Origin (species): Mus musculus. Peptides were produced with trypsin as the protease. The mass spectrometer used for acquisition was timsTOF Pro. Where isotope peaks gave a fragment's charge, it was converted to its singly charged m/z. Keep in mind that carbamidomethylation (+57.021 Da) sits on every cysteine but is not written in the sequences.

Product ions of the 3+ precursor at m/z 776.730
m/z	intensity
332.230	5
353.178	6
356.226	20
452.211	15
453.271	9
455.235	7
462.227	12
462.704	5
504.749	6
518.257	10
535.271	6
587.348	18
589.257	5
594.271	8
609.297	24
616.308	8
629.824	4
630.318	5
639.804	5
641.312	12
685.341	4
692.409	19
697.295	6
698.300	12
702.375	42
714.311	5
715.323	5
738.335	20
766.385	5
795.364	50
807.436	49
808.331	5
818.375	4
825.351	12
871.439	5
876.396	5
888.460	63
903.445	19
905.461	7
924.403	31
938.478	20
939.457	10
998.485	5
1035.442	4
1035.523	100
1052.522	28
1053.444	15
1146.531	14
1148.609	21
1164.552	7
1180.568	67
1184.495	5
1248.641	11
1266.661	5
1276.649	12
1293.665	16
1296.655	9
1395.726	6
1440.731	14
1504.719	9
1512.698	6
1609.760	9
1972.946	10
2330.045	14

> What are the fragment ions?
mz,ion
356.226,b3
452.211,internal-PPAAD
518.257,y8^2
587.348,y5
629.824,y10-H2O^2
630.318,y10-NH3^2
685.341,y6-NH3
692.409,b7
702.375,y6
807.436,b8
871.439,b15^2
888.460,y7
938.478,b9
1035.523,y8
1052.522,b10
1148.609,y9
1180.568,b11
1276.649,y10
1293.665,b12
1440.731,b13
1504.719,y12-NH3
1609.760,b14-NH3
1972.946,y17

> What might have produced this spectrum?
KVQPPAADMNQLFWDQQLAK
Conf.: high

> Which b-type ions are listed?
b3, b7, b8, b9, b10, b11, b12, b13 and b15.

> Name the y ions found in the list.
y5, y6, y7, y8, y9, y10 and y17.

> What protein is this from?
GLIPR1-like protein 1 (Glipr1l1, Q9DAG6), residues 55 to 74.

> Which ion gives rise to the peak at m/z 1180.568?
m/z 1180.568 is identified as b11, representing the first 11 residues (KVQPPAADMNQ), charge 1+.